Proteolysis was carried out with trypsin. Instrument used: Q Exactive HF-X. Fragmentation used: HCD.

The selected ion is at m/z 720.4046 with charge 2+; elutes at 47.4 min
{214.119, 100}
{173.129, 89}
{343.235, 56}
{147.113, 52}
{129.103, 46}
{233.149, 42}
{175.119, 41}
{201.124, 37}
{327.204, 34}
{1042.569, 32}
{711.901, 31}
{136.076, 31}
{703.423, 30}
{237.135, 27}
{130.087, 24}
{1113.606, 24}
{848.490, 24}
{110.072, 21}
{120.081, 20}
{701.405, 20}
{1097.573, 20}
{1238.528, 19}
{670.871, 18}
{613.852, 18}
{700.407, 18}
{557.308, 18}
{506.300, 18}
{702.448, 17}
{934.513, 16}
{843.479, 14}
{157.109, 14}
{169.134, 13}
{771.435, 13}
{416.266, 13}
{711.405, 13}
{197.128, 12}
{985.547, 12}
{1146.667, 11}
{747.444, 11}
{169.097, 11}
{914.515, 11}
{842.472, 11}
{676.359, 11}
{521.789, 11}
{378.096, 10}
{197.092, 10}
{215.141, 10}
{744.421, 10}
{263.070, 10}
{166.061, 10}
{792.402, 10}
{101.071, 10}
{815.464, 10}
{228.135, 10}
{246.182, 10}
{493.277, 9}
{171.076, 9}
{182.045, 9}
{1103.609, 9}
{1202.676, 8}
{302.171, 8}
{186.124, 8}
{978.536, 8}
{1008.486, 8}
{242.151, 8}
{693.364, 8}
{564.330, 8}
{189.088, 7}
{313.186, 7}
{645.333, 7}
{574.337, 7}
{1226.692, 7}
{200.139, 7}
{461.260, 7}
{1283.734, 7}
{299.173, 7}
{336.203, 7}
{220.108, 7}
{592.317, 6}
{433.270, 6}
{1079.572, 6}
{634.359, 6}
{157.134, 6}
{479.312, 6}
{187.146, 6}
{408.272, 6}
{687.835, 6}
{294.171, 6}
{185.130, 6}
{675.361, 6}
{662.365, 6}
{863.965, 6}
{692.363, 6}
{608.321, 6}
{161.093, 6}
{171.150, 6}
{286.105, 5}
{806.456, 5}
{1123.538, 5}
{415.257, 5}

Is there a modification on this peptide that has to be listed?
No, none to report.

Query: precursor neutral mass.
First m/z − 1.00728, then × 2: 1438.795 Da.

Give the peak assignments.
y1 (147.11), y2 (246.18), y3 (343.24), y4 (506.30), y5 (634.36), y6 (747.44), y7 (848.49), y8 (985.55), y8^2 (493.28), y9 (1042.57), y9^2 (521.79), y10 (1113.61), y10^2 (557.31), y11 (1226.69), y11^2 (613.85), y12^2 (670.87), b2 (214.12), b3 (327.20), b6 (592.32), b7 (693.36), b8 (806.46), b9 (934.51), b10 (1097.57), y1-H2O (129.10), y1-NH3 (130.09), b2-NH3 (197.09), b7-H2O (675.36), b10-H2O (1079.57), a2 (186.12), a6 (564.33), precursor-H2O^2 (711.41), internal LA-CO (157.13), internal PV-CO (169.13), internal LA (185.13), internal TL-CO (187.15), internal PV (197.13), internal NL-CO (200.14), internal TL (215.14), internal NL (228.14), internal LQ (242.15), internal NLA (299.17), Q immonium (101.07), H immonium (110.07), Y immonium (136.08)

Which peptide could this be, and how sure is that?
VNLAGHTLQYPVK 99%

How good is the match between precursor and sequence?
The calculated m/z comes out at 720.4039, for an error of +1.0 ppm.

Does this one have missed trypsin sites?
Count: 0.